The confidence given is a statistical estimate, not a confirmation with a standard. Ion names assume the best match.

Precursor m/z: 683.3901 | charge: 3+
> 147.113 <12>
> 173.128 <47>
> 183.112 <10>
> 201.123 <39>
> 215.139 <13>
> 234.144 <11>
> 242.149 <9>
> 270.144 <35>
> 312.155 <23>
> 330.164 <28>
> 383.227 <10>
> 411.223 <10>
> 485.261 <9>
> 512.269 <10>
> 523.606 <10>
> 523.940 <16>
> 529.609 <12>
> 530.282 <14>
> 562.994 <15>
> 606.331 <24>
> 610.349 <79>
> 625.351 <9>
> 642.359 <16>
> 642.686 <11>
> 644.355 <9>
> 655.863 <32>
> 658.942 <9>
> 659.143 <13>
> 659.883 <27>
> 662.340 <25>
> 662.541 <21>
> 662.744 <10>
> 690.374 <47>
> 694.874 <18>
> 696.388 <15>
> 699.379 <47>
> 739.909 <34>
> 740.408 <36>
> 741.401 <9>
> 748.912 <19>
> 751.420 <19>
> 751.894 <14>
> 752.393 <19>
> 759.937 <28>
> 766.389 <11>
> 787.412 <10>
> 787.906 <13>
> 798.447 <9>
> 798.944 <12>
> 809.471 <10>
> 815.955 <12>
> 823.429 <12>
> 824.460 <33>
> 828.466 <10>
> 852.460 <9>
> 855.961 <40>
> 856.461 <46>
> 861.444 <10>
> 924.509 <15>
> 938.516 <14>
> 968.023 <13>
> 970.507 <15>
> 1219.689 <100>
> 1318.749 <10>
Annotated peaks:
mz,ion
147.113,y_1
173.128,a_2
183.112,b_2-H2O
201.123,b_2
270.144,b_3-H2O
312.155,int. SIQ(+0.98)-H2O
330.164,int. SIQ(+0.98)
383.227,b_4-H2O
411.223,int. PALE
512.269,b_5-H2O
530.282,b_5
610.349,y_11^2
625.351,y_5
659.883,y_12^2
696.388,y_6
751.420,y_14-NH3^2
759.937,y_14^2
809.471,y_7
815.955,y_15-NH3^2
824.460,y_15^2
924.509,y_17^2
938.516,y_8
968.023,y_18^2
1219.689,y_11
1318.749,y_12
Proposed sequence: ISSIQ(+0.98)SIVPALEIANAHRK - 0.99
Mods: deamidation on Q5
Formula: C90H154N26O28
Precursor mass error: +2.9 ppm
Intensity explained: 47%
Source protein: 60 kDa heat shock protein, mitochondrial (HSPD1, P10809)
Position in protein: 251-269
Order taken from the database: S3-I4, S6-I7, P9-L11, N15-R18

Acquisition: The origin of the sample is Homo sapiens. The enzyme used for digestion was trypsin. Which fragmentation method? HCD.